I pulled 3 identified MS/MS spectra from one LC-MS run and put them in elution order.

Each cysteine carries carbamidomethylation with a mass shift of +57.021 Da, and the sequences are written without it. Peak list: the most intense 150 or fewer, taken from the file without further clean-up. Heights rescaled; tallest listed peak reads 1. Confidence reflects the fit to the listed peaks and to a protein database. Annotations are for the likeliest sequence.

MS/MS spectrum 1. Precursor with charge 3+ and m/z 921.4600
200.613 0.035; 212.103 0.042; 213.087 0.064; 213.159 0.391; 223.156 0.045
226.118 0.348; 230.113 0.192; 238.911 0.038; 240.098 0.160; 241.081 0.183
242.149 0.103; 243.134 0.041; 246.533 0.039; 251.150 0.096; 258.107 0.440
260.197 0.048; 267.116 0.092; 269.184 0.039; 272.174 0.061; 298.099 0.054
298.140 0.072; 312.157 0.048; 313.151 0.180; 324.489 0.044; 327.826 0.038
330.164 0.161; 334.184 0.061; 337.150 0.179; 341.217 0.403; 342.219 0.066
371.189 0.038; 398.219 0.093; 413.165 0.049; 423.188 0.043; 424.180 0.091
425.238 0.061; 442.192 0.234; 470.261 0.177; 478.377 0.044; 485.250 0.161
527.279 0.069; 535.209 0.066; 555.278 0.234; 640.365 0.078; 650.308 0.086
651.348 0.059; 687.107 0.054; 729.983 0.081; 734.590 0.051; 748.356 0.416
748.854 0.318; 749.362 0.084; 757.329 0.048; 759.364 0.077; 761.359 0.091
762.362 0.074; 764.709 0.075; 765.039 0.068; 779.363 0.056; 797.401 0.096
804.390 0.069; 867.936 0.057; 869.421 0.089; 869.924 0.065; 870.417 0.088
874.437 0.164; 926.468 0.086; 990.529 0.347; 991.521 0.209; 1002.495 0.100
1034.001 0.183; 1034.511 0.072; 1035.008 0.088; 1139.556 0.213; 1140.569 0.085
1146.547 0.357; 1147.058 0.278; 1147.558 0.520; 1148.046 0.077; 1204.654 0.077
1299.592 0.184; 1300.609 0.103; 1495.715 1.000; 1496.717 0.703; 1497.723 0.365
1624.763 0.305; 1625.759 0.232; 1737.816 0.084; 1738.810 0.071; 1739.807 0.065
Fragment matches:
* 213.16 = b2
* 226.12 = internal PQ
* 230.11 = internal QE-CO
* 240.10 = internal QE-H2O
* 242.15 = internal IQ
* 243.13 = y3²⁺
* 258.11 = internal QE
* 298.10 = internal CH
* 312.16 = internal SEL-H2O
* 313.15 = internal PQS
* 330.16 = internal SEL
* 341.22 = b3
* 342.22 = b3 M+1
* 371.19 = internal IQE
* 442.19 = internal EPQS
* 470.26 = b4
* 485.25 = y3
* 555.28 = internal PQSEL
* 650.31 = y9²⁺
* 748.36 = y11²⁺
* 748.85 = y11²⁺ M+1
* 749.36 = y11²⁺ M+2
* 761.36 = y5
* 762.36 = y5 M+1
* 869.42 = y13²⁺
* 869.92 = y13²⁺ M+1
* 874.44 = y6
* 1002.50 = y7
* 1034.00 = y16²⁺
* 1034.51 = y16²⁺ M+1
* 1035.01 = y16²⁺ M+2
* 1139.56 = y8
* 1140.57 = y8 M+1
* 1146.55 = y18²⁺
* 1147.06 = y18²⁺ M+1
* 1147.56 = y18²⁺ M+2
* 1299.59 = y9
* 1495.72 = y11
* 1496.72 = y11 M+1
* 1497.72 = y11 M+2
* 1624.76 = y12
* 1625.76 = y12 M+1
* 1737.82 = y13
* 1738.81 = y13 M+1
* 1739.81 = y13 M+2
Call: VIQEPQSELLEPVCHQLFEFYR picked at isotope +1 (prob. 90%)
PTMs: only the fixed ones | Bond coverage: 13 of 21

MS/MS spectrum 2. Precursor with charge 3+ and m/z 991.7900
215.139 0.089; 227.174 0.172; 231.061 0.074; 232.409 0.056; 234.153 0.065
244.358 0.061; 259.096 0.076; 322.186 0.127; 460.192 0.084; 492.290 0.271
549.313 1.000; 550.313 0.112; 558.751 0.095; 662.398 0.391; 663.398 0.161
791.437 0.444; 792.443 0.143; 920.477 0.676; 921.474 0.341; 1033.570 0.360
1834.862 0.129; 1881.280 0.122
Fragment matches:
* 215.14 = internal TL
* 227.17 = b2
* 231.06 = internal DD
* 322.19 = y2
* 492.29 = y4
* 549.31 = y5
* 550.31 = y5 M+1
* 662.40 = y6
* 663.40 = y6 M+1
* 791.44 = y7
* 792.44 = y7 M+1
* 920.48 = y8
* 921.47 = y8 M+1
* 1033.57 = y9
Call: LIYGTVTEDNEEEDDDTLEELGGLFR picked at isotope +1 (prob. 90%)
PTMs: none | Bond coverage: 8 of 25

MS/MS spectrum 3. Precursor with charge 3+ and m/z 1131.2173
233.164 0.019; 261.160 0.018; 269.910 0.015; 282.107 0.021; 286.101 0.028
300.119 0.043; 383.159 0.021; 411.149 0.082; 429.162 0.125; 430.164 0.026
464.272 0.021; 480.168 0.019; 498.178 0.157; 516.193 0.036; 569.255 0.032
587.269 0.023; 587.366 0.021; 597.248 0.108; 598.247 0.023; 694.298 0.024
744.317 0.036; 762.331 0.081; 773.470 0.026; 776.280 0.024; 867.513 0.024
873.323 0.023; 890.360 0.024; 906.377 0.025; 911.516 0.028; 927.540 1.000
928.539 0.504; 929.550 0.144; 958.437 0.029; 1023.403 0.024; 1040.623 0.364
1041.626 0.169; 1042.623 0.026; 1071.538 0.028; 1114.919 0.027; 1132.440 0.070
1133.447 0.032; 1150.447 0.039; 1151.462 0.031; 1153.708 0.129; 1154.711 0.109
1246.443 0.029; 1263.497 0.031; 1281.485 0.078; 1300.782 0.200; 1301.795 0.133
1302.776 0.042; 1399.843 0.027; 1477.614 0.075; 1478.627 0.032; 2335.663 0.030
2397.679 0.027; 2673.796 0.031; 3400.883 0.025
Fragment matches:
* 233.16 = internal FI-CO
* 261.16 = internal FI
* 282.11 = internal PDS-H2O
* 300.12 = internal PDS
* 429.16 = internal PDSE
* 430.16 = internal PDSE M+1
* 464.27 = y8²⁺
* 516.19 = internal PDSES
* 587.37 = y4
* 773.47 = y6
* 776.28 = b7-NH3
* 906.38 = b8
* 927.54 = y8
* 928.54 = y8 M+1
* 929.55 = y8 M+2
* 1040.62 = y9
* 1041.63 = y9 M+1
* 1042.62 = y9 M+2
* 1150.45 = b10
* 1153.71 = y10
* 1154.71 = y10 M+1
* 1263.50 = b11-H2O
* 1281.49 = b11
* 1300.78 = y11
* 1301.80 = y11 M+1
* 1399.84 = y12
* 1477.61 = b13
* 1478.63 = b13 M+1
Call: QMSTSEELDEMPVPDSESVFIIPGSVLLWR (prob. 90%)
PTMs: none | Bond coverage: 11 of 29

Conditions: The sample was sourced from Homo sapiens. Sample conditions: material: cultured cells; fraction: HILIC fraction 10. Proteins were cut into peptides with trypsin. Ion dissociation was performed by HCD.